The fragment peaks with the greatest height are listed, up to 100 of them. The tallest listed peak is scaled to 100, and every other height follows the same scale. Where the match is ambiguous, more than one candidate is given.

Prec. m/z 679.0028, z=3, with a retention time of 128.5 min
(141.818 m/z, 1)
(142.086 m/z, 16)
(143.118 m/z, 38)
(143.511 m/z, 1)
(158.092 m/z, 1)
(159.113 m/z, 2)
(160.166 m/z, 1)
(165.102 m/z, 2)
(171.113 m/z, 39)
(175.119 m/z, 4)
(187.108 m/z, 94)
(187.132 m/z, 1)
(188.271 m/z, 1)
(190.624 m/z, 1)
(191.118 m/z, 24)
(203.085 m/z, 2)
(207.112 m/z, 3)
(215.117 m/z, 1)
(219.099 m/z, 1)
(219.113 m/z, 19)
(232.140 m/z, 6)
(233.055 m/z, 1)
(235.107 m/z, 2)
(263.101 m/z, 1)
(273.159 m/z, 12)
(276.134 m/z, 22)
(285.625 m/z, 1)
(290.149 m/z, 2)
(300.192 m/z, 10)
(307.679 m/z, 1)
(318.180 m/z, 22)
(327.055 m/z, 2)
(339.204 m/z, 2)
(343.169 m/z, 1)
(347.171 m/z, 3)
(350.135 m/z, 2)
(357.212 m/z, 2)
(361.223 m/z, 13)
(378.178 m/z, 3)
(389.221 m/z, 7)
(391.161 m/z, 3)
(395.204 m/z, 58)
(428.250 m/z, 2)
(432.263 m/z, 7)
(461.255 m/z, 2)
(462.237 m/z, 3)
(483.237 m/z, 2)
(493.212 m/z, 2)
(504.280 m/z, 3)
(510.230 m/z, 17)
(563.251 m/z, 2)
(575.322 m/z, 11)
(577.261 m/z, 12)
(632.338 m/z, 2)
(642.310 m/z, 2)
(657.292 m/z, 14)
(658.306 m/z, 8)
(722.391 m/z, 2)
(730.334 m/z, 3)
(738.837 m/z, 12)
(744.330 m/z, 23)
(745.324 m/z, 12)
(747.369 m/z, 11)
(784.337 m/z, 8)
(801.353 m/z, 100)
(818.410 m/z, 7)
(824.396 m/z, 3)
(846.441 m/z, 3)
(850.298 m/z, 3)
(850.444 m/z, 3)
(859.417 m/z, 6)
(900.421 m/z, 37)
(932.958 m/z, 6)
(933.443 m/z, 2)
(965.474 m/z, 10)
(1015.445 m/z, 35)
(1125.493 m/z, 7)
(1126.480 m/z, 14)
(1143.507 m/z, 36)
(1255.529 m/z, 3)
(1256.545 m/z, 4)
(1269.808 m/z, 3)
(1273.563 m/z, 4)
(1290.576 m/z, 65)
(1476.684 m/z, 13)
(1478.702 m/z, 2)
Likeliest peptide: VAFAGLK(cm)FQDVGSFDYGR [0.75]
Assignments: y1 (175.119); y2 (232.140); y3 (395.204); y4 (510.230); y5 (657.292); y6 (744.330); y7 (801.353); y8 (900.421); y9 (1015.445); y10 (1143.507); y11 (1290.576); y12 (1476.684); y12^2+ (738.837); y15^2+ (859.417); y16^2+ (932.958); b2 (171.113); b3 (318.180); b4 (389.221); y1-NH3 (158.092); y2-NH3 (215.117); y3-NH3 (378.178); y10-H2O (1125.493); y10-NH3 (1126.480); y10-H2O^2+ (563.251); y11-NH3 (1273.563); y12-NH3^2+ (730.334); a2 (143.118); a4 (361.223); AF-CO internal (191.118); SF-CO internal (207.112); AF internal (219.113); SF internal (235.107); FD internal (263.101); FQ internal (276.134); AFA internal (290.149); LK(cm) internal (300.192); AFAG internal (347.171); SFD internal (350.135); GLK(cm) internal (357.212); FQD internal (391.161); AGLK(cm) internal (428.250); K(cm)FQ internal (462.237); GLK(cm)F internal (504.280); LK(cm)FQ internal (575.322); K(cm)FQD internal (577.261)

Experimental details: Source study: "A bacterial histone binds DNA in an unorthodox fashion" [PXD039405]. Sample conditions: organism: Bdellovibrio bacteriovorus; material: cells; extract: whole cell extract; method: Q Exactive, HCD, 120 min gradient. enzyme=trypsin. The technique used to fragment the peptides was HCD.